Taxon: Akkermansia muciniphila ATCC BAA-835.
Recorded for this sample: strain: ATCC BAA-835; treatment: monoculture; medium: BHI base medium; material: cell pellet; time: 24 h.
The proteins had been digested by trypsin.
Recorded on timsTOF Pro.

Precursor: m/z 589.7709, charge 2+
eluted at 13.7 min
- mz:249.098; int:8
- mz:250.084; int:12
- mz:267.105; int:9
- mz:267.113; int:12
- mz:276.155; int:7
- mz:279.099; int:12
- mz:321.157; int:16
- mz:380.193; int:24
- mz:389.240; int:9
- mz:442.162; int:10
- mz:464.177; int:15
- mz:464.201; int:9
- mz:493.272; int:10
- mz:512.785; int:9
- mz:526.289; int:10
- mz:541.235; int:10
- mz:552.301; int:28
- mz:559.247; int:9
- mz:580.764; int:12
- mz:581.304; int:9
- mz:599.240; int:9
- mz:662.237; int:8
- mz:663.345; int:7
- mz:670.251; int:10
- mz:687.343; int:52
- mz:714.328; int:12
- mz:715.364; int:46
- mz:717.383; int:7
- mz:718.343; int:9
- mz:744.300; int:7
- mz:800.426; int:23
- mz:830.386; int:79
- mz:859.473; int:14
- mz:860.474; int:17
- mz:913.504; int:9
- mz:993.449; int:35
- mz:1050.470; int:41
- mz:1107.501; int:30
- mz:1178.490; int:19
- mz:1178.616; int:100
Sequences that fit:
1. AGGYDYYLEK, 0.99
Mods: none
Chemical formula: C55H75N11O18
Monoisotopic mass: 1177.5292 Da
Error: -1.6 ppm
Share of listed intensity explained: 41%
Bond coverage: 8 of 9
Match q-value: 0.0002
Source protein: ABC transporter related (Amuc_0996, B2UQT9)
Position in protein: 513-522
Precursor neutral mass: 1177.527 Da
Stretches of unproven order: E9-K10
Ion assignments: 830.386 is y6, 715.364 is y5, 1050.470 is y8, 993.449 is y7, 1107.501 is y9, 552.301 is y4, 464.177 is b5, 580.764 is prec-H2O²⁺, 442.162 is internal YDY, 389.240 is y3, 276.155 is y2